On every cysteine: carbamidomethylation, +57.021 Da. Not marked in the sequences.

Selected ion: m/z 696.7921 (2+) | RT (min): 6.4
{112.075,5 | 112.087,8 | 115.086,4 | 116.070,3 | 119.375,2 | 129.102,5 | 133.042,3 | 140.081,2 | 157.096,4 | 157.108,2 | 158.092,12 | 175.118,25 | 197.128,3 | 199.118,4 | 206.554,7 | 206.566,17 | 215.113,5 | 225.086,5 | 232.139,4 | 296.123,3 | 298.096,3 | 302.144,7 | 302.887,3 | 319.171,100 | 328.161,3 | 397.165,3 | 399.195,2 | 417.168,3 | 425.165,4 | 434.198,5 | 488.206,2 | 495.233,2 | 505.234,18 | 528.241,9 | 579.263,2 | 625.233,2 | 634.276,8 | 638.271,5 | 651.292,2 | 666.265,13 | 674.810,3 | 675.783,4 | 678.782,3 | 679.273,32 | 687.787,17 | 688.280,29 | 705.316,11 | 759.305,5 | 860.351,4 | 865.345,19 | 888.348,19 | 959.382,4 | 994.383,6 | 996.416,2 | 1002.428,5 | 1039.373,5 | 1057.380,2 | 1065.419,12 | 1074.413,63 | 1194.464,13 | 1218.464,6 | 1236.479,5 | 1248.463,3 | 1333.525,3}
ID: (ac)-REAECAEADSGR (prob. 80%)
What each peak is: 175.118 (y1); 232.139 (y2); 319.171 (y3); 434.198 (y4); 505.234 (y5); 634.276 (y6); 705.316 (y7); 865.345 (y8); 994.383 (y9); 1065.419 (y10); 1194.464 (y11); 199.118 (b1); 328.161 (b2); 399.195 (b3); 528.241 (b4); 759.305 (b6); 888.348 (b7); 959.382 (b8); 1074.413 (b9); 1218.464 (b11); 157.108 (y1-H2O); 158.092 (y1-NH3); 215.113 (y2-NH3); 302.144 (y3-NH3); 417.168 (y4-NH3); 488.206 (y5-NH3); 1057.380 (b9-NH3); 860.351 (a7); 687.787 (precursor-H2O++); 112.087 (R-NH3 immonium); 133.042 (C(cam) immonium)

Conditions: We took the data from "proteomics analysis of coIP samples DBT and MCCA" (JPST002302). The specimen is from Mus musculus. Experimental condition: genotype: wild type; treatment: anti-MCCA antibody pull-down. Protease for the digest: trypsin. Run on Q Exactive, fragmented with HCD.